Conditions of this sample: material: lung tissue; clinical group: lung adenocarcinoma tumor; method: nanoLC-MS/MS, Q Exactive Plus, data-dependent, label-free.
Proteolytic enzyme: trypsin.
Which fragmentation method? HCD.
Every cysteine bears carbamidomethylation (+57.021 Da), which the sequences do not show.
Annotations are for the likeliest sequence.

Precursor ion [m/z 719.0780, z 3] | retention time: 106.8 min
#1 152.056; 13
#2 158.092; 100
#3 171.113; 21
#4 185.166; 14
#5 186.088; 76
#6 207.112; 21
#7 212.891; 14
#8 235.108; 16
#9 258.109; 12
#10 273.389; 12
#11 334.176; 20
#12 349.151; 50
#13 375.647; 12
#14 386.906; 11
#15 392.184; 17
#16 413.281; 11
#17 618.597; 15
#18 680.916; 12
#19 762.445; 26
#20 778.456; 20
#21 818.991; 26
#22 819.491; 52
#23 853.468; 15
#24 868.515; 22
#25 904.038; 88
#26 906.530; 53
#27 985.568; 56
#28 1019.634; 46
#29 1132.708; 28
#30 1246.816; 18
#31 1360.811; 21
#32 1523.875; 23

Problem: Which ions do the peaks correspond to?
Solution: {"158.092": "a2", "171.113": "int. AV", "186.088": "b2", "207.112": "int. AY-CO", "235.108": "int. AY", "334.176": "int. YAV", "349.151": "b3", "392.184": "int. LYD", "680.916": "y11^2", "762.445": "y12^2", "778.456": "y6", "818.991": "y13^2", "868.515": "y14^2", "904.038": "y15^2", "906.530": "y7", "985.568": "y16^2", "1019.634": "y8", "1132.708": "y9", "1360.811": "y11", "1523.875": "y12"}

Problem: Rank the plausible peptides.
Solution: {"NAYAVLYDIILKNFEKLK": "99%"}

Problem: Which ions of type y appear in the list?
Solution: y6, y7, y8, y9, y11, y12, y13, y14, y15 and y16.

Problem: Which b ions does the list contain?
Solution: b2 and b3.

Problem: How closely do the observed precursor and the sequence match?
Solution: The computed m/z is 719.0769; the error is therefore +1.5 ppm.